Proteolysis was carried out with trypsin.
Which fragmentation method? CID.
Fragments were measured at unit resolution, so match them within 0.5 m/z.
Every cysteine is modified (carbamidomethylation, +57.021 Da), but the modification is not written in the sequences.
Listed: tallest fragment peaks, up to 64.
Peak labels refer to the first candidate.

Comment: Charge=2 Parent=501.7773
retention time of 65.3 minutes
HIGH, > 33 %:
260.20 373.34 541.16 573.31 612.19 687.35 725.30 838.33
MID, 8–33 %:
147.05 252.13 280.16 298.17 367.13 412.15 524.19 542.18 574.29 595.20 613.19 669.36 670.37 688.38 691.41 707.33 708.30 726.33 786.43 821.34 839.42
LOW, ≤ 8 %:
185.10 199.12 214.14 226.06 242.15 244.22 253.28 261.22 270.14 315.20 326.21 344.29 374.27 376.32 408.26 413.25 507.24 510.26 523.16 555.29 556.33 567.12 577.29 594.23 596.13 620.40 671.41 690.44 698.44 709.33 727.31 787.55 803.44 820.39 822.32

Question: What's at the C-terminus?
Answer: It is lysine (K).

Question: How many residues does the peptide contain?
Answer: A total of 9 residues.

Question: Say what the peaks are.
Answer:
y1 +K 147.05
y2 +I 260.20
y3 +L 373.34
y5 +EA 573.31
y6 +N 687.35
y6++ 344.29
y7 +V 786.43
y2-H2O 242.15
y5-H2O 555.29
y6-H2O 669.36
y6-NH3 670.37
b2-H2O 199.12
b3-H2O 298.17
b4-H2O 412.15
b5-H2O 541.16
b6-H2O 612.19
b7-H2O 725.30
b8-H2O 838.33
y3 isotope 374.27
y5 isotope 574.29
y6-NH3 isotope 671.41
y6 isotope 688.38
y7 isotope 787.55

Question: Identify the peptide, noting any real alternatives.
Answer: ESVNEALIK [0.99]

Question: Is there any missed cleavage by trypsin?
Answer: Missed cleavages: none.

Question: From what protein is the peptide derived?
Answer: Glyceraldehyde-3-phosphate dehydrogenase (B9G79_13380, A0A1Z3NAJ6, Bdellovibrio bacteriovorus), residues 255 to 263.

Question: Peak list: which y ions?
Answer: y1, y2, y3, y5, y6 and y7.

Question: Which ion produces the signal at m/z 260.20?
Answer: The annotation at m/z 260.20 is y2, which stands for the last 2 residues (IK), charge 1+.